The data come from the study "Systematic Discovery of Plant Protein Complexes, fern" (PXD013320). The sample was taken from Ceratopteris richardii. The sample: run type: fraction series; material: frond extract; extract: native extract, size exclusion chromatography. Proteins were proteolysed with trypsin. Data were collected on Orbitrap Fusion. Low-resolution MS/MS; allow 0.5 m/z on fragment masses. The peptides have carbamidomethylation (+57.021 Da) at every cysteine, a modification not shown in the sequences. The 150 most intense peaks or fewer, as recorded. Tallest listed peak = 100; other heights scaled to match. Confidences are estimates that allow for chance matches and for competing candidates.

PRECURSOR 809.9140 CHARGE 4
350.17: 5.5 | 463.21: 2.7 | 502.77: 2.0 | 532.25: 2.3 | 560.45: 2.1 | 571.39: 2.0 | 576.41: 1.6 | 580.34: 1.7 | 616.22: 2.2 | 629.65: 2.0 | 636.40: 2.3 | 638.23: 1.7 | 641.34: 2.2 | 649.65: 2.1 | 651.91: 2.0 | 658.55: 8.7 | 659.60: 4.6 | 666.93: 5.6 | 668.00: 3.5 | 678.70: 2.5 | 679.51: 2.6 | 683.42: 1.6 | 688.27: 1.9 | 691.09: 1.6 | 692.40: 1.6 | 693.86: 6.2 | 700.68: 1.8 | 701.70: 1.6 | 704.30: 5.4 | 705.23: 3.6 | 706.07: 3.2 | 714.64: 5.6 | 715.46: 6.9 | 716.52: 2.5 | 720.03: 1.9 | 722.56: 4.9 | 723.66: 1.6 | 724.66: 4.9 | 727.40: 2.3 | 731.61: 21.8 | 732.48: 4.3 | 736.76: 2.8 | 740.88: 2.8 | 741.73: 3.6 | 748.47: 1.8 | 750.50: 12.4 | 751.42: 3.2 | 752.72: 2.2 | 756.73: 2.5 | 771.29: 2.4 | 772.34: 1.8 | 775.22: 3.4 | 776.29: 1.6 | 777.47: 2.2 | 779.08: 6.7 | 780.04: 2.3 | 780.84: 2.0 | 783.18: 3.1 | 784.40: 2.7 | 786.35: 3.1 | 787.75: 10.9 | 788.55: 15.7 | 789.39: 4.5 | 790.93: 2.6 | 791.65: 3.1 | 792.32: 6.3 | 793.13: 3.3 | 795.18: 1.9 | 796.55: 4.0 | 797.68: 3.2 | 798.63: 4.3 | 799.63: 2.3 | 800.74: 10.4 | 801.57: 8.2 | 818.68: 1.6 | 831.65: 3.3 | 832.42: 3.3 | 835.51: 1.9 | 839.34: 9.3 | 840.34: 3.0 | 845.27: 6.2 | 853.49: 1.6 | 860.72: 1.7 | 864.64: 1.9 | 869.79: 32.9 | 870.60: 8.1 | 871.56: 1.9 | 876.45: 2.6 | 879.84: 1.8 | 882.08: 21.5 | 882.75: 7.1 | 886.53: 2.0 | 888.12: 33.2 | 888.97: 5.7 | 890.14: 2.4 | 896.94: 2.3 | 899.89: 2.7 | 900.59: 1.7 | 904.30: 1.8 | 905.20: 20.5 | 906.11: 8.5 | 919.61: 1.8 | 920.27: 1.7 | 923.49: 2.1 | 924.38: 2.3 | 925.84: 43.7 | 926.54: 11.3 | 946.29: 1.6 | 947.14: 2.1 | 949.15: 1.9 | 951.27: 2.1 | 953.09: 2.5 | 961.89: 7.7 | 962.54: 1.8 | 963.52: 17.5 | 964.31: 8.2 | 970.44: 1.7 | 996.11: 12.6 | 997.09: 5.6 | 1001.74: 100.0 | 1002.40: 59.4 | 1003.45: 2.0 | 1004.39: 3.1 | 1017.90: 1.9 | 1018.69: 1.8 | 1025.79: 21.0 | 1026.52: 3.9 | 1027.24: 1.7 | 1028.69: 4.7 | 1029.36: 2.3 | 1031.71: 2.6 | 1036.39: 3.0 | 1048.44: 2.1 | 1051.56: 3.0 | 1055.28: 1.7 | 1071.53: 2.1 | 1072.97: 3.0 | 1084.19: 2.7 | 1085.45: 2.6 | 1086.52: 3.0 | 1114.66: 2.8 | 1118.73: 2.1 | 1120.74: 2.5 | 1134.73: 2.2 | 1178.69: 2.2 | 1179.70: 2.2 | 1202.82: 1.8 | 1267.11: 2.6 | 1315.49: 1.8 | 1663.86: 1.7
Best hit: YADLIEQHTDELAYLETLDNGKPFLLSK
Conf.: 99%
Modified residues: none
Formula: C147H226N34O48
Calculated monoisotopic mass: 3235.6289 Da
Intensity explained: 39%
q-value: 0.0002
Protein match: Aldehyde dehydrogenase domain-containing protein (KP509_24G037200, A0A8T2RW41)
Protein positions: 94-121
Species: Ceratopteris richardii
Neutral mass: 3235.627 Da
Assignments:
ion	m/z
y6	704.30
y10	1118.73
y13^2	731.61
y14^2	787.75
y15^2	869.79
y16^2	905.20
y23^3	888.12
y24^3	925.84
y25^3	963.52
y26^3	1001.74
b3	350.17
b4	463.21
b9	1071.53
b11^2	658.55
b13^2	750.50
b24^3	926.54